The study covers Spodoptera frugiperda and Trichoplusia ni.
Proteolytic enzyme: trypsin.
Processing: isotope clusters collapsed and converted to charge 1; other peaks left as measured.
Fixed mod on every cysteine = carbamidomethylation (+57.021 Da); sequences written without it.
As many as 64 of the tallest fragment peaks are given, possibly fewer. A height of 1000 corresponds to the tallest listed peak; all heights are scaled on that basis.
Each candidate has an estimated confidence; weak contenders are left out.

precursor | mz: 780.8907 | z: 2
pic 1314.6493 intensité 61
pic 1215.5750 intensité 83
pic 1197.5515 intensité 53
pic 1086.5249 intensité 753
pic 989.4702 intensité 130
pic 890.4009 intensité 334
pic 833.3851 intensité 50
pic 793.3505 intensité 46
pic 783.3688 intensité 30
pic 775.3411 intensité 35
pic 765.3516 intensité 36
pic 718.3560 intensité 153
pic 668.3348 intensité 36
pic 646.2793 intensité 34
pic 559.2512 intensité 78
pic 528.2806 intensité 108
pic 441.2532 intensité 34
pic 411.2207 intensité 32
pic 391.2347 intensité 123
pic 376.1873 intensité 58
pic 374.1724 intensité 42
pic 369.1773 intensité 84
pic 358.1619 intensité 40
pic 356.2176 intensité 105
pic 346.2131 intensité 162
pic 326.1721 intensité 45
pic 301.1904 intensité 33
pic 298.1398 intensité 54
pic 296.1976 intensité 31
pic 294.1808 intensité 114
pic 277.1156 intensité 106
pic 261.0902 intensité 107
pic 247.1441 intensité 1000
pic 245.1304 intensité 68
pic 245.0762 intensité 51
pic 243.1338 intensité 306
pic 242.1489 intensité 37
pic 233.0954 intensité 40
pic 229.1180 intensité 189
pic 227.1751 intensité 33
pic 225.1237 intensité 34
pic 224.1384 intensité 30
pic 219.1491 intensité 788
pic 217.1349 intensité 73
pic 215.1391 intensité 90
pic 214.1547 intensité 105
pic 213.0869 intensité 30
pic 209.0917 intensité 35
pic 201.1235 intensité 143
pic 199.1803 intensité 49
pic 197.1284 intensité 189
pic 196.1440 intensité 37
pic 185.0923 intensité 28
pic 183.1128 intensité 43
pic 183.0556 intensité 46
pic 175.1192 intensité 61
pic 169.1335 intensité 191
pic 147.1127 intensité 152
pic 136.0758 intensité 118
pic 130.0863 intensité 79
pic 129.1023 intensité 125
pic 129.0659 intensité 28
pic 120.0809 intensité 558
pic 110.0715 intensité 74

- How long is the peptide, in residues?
  Residues: 13.

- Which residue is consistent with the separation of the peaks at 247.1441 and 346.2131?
  gap=99.0690; residue=valine (V); residue mass=99.0684

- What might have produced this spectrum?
  VFVEPVGDW(+3.99)SFFK
Probability correct: 90%

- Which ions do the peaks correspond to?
  120.0809 -> immonium F; 129.1023 -> y1-H2O; 130.0863 -> y1-NH3; 147.1127 -> y1; 169.1335 -> internal PV-CO; 197.1284 -> internal PV; 201.1235 -> internal VE-CO; 219.1491 -> a2; 229.1180 -> internal VE; 247.1441 -> b2; 294.1808 -> y2; 326.1721 -> internal VEP; 346.2131 -> b3; 369.1773 -> internal PVGD; 376.1873 -> internal FVE; 441.2532 -> y3; 528.2806 -> y4; 559.2512 -> internal PVGDW(+3.99); 646.2793 -> internal PVGDW(+3.99)S; 718.3560 -> y5; 833.3851 -> y6; 890.4009 -> y7; 989.4702 -> y8; 1086.5249 -> y9; 1197.5515 -> y10-H2O; 1215.5750 -> y10; 1314.6493 -> y11

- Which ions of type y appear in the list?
  y1, y2, y3, y4, y5, y6, y7, y8, y9, y10 and y11.

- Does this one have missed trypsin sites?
  Zero missed sites.

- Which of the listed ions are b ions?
  b2 and b3.